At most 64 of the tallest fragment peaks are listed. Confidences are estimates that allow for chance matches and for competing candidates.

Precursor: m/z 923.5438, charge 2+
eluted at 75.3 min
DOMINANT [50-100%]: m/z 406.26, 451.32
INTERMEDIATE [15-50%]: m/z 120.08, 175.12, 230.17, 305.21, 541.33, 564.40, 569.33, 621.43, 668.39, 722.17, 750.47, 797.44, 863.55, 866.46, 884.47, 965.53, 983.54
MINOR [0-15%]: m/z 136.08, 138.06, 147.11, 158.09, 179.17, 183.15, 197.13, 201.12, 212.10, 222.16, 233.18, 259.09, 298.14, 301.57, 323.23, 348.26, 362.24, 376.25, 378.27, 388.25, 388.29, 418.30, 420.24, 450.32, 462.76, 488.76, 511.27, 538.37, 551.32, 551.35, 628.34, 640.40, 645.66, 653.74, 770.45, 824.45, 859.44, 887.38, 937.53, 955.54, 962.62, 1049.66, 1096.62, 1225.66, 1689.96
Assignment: (tmtpro)-TYVESVLEGIK(tmtpro)
Probability: 0.99
Theoretical neutral mass: 1845.0745 Da; Explained intensity: 63%; Backbone bonds with an ion: 10 of 10; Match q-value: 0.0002
Matched peaks:
| m/z | ion |
|---|---|
| 136.08 | imm Y |
| 305.21 | tag ion |
| 378.27 | a1+ |
| 406.26 | b1+ |
| 451.32 | y1+ |
| 541.33 | a2+ |
| 551.32 | b2-H2O+ |
| 564.40 | y2+ |
| 569.33 | b2+ |
| 621.43 | y3+ |
| 640.40 | a3+ |
| 668.39 | b3+ |
| 750.47 | y4+ |
| 797.44 | b4+ |
| 863.55 | y5+ |
| 866.46 | b5-H2O+ |
| 884.47 | b5+ |
| 955.54 | a6+ |
| 962.62 | y6+ |
| 965.53 | b6-H2O+ |
| 983.54 | b6+ |
| 1049.66 | y7+ |
| 1096.62 | b7+ |
| 1225.66 | b8+ |

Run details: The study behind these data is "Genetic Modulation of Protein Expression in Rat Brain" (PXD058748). Organism of origin: Rattus norvegicus. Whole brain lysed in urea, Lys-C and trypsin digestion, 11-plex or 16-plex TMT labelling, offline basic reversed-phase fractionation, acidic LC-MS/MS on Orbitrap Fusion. Recorded for this sample: material: whole brain. The enzyme used for digestion was trypsin. For these measurements the instrument was Orbitrap Fusion and fragmentation was done by HCD.